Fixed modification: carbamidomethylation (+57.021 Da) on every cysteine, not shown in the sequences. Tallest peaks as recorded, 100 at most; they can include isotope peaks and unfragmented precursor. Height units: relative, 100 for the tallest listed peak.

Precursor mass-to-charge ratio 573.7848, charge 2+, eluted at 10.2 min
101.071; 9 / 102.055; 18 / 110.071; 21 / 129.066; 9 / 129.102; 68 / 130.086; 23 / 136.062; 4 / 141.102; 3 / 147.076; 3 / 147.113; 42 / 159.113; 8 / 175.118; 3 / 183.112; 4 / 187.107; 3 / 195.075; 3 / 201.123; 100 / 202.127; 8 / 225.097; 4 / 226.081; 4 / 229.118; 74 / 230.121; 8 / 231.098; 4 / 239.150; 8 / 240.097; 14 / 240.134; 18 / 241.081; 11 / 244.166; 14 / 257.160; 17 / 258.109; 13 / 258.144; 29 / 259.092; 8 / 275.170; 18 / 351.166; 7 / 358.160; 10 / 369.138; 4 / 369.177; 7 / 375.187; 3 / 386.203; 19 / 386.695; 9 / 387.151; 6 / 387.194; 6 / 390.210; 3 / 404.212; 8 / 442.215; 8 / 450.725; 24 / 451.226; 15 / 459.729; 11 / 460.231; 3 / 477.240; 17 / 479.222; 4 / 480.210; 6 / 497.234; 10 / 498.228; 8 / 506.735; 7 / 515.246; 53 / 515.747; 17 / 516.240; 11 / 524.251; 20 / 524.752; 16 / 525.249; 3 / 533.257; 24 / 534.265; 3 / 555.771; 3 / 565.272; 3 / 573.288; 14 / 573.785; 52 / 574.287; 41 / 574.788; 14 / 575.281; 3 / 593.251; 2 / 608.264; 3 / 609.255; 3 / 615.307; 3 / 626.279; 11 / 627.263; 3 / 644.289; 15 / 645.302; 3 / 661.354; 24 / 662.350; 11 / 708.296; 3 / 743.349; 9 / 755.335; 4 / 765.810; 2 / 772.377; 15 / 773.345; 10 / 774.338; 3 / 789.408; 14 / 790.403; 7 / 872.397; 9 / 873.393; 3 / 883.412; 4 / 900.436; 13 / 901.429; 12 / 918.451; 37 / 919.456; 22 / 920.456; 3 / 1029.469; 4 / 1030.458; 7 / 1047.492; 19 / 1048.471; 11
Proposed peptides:
1) VEEQKEEQK, probability 99%
Precursor mass error: -1.2 ppm | Explained intensity: 74% | Cleavages seen: 8 of 8 | Species: Homo sapiens | Neutral mass: 1145.555 Da
Annotated peaks: 201.12 [a2], 229.12 [b2], 129.10 [y1-H2O], 515.25 [y4-H2O], 573.79 [parent++], 147.11 [y1], 574.29 [parent++ 13C], 918.45 [y7], 258.14 [y2-NH3], 450.73 [y7-H2O++], 533.26 [y4], 661.35 [y5], 130.09 [y1-NH3], 919.46 [y7 13C], 524.25 [y8++], 386.20 [y3-H2O], 1047.49 [y8], 102.06 [imm. E], 275.17 [y2], 257.16 [y2-H2O], 524.75 [y8++ 13C], 451.23 [y7-H2O++ 13C], 772.38 [y6-NH3], 789.41 [y6], 574.79 [parent++ 13C2], 240.10 [internal EQ-H2O], 258.11 [internal EQ], 900.44 [y7-H2O], 459.73 [y7++], 241.08 [internal EE-H2O], 358.16 [b3], 743.35 [b6], 386.70 [y6-NH3++], 101.07 [imm. Q], 872.40 [b7], 202.13 [a2 13C], 230.12 [b2 13C], 259.09 [internal EE], 404.21 [y3], 1030.46 [y8-NH3], 387.19 [y6-NH3++ 13C], 387.15 [internal EEQ], 231.10 [internal EE-CO], 369.14 [internal EEQ-H2O], 460.23 [y7++ 13C], 565.27 [parent-NH3++], 534.27 [y4 13C], 873.39 [b7 13C], 525.25 [y8++ 13C2], 920.46 [y7 13C2]

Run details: Species of origin: Homo sapiens. Fragmentation used: HCD.